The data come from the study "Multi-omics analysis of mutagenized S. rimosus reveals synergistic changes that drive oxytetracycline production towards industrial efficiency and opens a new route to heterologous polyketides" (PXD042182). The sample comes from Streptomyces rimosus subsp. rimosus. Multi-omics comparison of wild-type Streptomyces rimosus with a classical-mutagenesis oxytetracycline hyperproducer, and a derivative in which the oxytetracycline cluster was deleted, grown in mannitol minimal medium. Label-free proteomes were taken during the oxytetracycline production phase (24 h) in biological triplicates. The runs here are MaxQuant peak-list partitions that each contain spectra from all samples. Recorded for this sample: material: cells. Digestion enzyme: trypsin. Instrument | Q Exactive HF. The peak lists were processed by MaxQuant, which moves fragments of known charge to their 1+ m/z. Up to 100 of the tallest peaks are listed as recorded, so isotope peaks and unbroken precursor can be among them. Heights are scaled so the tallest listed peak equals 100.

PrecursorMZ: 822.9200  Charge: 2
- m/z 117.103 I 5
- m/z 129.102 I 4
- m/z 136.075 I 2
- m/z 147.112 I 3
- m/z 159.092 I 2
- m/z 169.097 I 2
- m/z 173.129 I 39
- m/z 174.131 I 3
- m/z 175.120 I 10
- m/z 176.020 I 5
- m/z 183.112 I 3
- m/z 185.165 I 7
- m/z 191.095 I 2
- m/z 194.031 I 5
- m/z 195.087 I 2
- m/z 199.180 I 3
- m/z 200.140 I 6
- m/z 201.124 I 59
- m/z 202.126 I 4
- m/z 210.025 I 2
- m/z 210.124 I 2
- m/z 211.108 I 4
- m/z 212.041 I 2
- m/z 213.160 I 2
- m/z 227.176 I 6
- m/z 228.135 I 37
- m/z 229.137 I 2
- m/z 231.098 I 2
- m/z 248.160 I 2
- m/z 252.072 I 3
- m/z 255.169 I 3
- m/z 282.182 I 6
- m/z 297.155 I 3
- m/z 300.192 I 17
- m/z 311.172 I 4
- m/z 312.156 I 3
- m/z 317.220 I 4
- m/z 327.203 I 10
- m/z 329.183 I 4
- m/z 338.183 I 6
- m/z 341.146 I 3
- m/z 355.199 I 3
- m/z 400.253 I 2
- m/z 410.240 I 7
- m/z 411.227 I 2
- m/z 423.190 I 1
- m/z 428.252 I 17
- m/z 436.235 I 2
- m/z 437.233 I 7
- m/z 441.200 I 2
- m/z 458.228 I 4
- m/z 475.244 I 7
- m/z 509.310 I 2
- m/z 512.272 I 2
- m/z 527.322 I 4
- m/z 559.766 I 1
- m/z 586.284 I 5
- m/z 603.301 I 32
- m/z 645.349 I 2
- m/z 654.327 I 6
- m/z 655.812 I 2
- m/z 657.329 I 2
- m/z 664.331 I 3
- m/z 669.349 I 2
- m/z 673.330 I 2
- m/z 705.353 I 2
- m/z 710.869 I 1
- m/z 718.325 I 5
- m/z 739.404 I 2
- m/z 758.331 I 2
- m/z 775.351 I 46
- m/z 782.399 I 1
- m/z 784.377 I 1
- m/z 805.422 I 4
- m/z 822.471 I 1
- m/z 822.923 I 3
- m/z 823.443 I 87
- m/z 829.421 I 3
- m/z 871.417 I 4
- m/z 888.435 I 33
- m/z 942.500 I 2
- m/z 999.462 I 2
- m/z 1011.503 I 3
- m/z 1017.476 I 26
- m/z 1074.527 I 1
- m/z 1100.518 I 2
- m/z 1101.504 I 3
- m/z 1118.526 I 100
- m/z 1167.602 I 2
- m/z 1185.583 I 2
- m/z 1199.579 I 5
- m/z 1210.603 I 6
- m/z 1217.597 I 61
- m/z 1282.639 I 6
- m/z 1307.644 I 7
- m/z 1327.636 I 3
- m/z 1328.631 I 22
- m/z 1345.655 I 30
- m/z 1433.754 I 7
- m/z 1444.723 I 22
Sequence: TVVQVTELGDQHYR (0.99)
Molecular formula: C71H113N21O24
Theoretical neutral mass: 1643.8267 Da
Cleavages seen: 12 of 13
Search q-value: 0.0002
Protein: Secreted protein (SRIMR7_14805, A0ABY3YZE5)
Residues: 263-276
Organism: Streptomyces rimosus
Stretches of unproven order: T1-V2
Labelled peaks:
| m/z | ion |
|---|---|
| 136.075 | imm Y |
| 173.129 | a2+ |
| 174.131 | a2+ isotope |
| 175.120 | y1+ |
| 183.112 | b2-H2O+ |
| 200.140 | int VQ-CO |
| 201.124 | b2+ |
| 202.126 | b2+ isotope |
| 228.135 | int VQ |
| 229.137 | int VQ isotope |
| 231.098 | int TE |
| 282.182 | b3-H2O+ |
| 300.192 | b3+ |
| 311.172 | int QVT-H2O |
| 327.203 | int VVQ |
| 329.183 | int QVT |
| 338.183 | y2+ |
| 400.253 | a4+ |
| 410.240 | b4-H2O+ |
| 411.227 | b4-NH3+ |
| 428.252 | b4+ |
| 458.228 | int QVTE |
| 475.244 | y3+ |
| 509.310 | b5-H2O+ |
| 527.322 | b5+ |
| 559.766 | y9++ |
| 603.301 | y4+ |
| 664.331 | y11-H2O++ |
| 673.330 | y11++ |
| 718.325 | y5+ |
| 739.404 | b7-H2O+ |
| 758.331 | y6-NH3+ |
| 775.351 | y6+ |
| 822.923 | parent++ |
| 888.435 | y7+ |
| 999.462 | y8-H2O+ |
| 1017.476 | y8+ |
| 1100.518 | y9-H2O+ |
| 1101.504 | y9-NH3+ |
| 1118.526 | y9+ |
| 1199.579 | y10-H2O+ |
| 1217.597 | y10+ |
| 1327.636 | y11-H2O+ |
| 1328.631 | y11-NH3+ |
| 1345.655 | y11+ |
| 1444.723 | y12+ |